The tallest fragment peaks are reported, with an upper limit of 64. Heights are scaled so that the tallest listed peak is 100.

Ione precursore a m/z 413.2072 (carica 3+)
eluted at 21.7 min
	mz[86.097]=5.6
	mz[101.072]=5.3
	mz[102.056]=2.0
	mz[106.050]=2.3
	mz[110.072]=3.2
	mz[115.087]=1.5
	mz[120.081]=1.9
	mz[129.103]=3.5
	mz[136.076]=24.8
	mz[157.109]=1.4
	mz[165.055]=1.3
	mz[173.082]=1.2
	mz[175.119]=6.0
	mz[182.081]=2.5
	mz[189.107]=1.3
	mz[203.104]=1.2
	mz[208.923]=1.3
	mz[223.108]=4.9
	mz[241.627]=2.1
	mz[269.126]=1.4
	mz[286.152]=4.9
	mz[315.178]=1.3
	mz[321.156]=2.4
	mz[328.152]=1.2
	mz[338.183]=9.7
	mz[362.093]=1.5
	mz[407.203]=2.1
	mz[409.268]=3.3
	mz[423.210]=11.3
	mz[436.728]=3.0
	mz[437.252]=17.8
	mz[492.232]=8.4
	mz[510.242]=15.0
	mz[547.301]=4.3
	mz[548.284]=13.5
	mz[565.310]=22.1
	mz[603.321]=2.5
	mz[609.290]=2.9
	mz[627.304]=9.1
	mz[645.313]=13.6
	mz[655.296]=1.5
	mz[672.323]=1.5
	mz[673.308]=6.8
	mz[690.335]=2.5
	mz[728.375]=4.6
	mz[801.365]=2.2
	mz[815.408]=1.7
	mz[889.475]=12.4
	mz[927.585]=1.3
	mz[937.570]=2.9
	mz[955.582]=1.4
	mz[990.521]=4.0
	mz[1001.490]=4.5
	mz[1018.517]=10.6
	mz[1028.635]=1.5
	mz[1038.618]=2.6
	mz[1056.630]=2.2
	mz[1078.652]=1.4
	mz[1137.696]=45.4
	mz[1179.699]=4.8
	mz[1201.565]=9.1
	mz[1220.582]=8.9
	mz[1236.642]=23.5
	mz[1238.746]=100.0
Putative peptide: ERHSYQVYR
Match probability: 0.99
PTMs: none
Chemical formula: C54H80N18O16
Error: -0.2 ppm
Cleavages seen: 7 of 8
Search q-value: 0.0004
Taxon: Homo sapiens
Residues the ladder does not order: E1-R2
Peak annotations: 175.119 -> y1, 338.183 -> y2, 437.252 -> y3, 565.310 -> y4, 728.375 -> y5, 815.408 -> y6, 286.152 -> b2, 423.210 -> b3, 510.242 -> b4, 673.308 -> b5, 801.365 -> b6, 157.109 -> y1-H2O, 321.156 -> y2-NH3, 547.301 -> y4-H2O, 548.284 -> y4-NH3, 269.126 -> b2-NH3, 203.104 -> b3-H2O²⁺, 492.232 -> b4-H2O, 655.296 -> b5-H2O, 328.152 -> b5-H2O²⁺, 102.056 -> a1, 645.313 -> a5, 407.203 -> precursor-H2O³⁺, 101.072 -> immonium Q, 110.072 -> immonium H, 136.076 -> immonium Y

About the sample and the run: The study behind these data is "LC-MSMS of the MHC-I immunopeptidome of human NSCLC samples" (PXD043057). The sample comes from Homo sapiens. Frozen tumor tissue homogenized in CHAPS lysis buffer; MHC I complexes immunoprecipitated with W6/32 antibody beads, acid-eluted, peptides desalted on C18 stage tips; label-free nanoLC-MS/MS (C18, positive mode) on Q Exactive HF or Orbitrap Exploris 480. Recorded for this sample: material: lung tumor tissue; clinical group: non-small cell lung carcinoma; extract: MHC class I immunoprecipitation (W6/32), eluted peptides. Was there a digestion step? No, the peptides were measured without protease treatment.